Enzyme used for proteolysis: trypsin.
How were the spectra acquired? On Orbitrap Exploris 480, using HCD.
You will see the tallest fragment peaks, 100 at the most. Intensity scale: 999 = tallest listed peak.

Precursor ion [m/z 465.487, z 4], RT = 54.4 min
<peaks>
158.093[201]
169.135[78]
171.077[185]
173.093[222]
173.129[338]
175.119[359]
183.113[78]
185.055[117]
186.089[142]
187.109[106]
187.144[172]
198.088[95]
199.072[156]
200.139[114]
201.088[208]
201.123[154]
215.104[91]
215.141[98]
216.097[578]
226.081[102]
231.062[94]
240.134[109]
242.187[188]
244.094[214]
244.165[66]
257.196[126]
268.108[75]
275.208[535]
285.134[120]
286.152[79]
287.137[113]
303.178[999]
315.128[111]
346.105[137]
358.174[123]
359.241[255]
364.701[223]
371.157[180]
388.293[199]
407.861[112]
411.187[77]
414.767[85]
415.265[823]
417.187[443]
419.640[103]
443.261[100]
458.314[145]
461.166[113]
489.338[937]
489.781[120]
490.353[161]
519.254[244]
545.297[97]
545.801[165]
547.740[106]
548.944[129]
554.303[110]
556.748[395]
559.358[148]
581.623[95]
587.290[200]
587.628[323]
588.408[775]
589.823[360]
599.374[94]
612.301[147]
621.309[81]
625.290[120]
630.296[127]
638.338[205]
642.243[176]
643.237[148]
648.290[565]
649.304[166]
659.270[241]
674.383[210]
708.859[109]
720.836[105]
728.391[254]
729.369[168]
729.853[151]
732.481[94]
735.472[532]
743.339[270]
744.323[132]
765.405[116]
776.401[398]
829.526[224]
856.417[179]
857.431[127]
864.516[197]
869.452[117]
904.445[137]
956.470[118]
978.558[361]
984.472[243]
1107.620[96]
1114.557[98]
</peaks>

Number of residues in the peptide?
It contains 15 residues.

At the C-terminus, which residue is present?
R = arginine.

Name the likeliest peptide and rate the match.
VDDLNREIQKETDQR
How sure: very high, 99%

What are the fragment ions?
175.119 is y1; 303.178 is y2; 519.254 is y4; 648.290 is y5; 776.401 is y6; 904.445 is y7; 708.859 is y11++; 765.405 is y12++; 548.944 is y13+++; 587.290 is y14+++; 215.104 is b2; 158.093 is y1-NH3; 286.152 is y2-NH3; 630.296 is y5-H2O; 187.109 is a2; 587.628 is y14+++ 13C
Apparently also in the isolation window: TNAENEFVTIKK [z=3] - 216.097 is b2; 275.208 is y2; 287.137 is b3; 388.293 is y3; 489.338 is y4; 588.408 is y5; 735.472 is y6; 864.516 is y7; 978.558 is y8